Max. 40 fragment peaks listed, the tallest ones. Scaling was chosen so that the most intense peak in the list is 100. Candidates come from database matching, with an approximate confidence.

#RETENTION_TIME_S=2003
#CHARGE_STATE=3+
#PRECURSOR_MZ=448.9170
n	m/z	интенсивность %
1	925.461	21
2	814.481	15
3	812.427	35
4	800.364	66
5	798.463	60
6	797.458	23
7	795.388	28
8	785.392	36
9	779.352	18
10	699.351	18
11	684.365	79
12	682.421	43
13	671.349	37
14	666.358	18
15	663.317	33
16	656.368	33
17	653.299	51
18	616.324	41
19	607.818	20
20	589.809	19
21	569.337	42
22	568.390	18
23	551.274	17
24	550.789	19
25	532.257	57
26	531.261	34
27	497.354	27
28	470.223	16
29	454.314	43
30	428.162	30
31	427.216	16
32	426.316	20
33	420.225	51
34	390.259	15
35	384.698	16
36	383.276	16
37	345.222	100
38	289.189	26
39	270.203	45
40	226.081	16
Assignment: ILRAIDDQMAAK, probability 0.99
PTMs: none | Molecular formula: C57H101N17O18S | Precursor mass error: +4.5 ppm | Share of listed intensity explained: 29% | Taxon: Flavobacterium johnsoniae | Measured neutral mass: 1343.729 Da | Residues the ladder does not order: L2-R3, I5-D6, A10-K12
Interpreted peaks: 289.189 = y_3, 383.276 = b_3, 420.225 = y_4, 426.316 = a_4, 454.314 = b_4, 531.261 = y_5-NH3, 550.789 = y_10-H2O 2+, 551.274 = y_10-NH3 2+, 607.818 = y_11-NH3 2+, 616.324 = y_11 2+, 663.317 = y_6, 682.421 = b_6, 797.458 = b_7

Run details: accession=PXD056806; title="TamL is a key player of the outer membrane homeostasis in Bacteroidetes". The analysed material came from Flavobacterium johnsoniae. Recorded for this sample: medium: CYE medium. Cleaved with trypsin. The mass spectrometer used for acquisition was timsTOF Pro.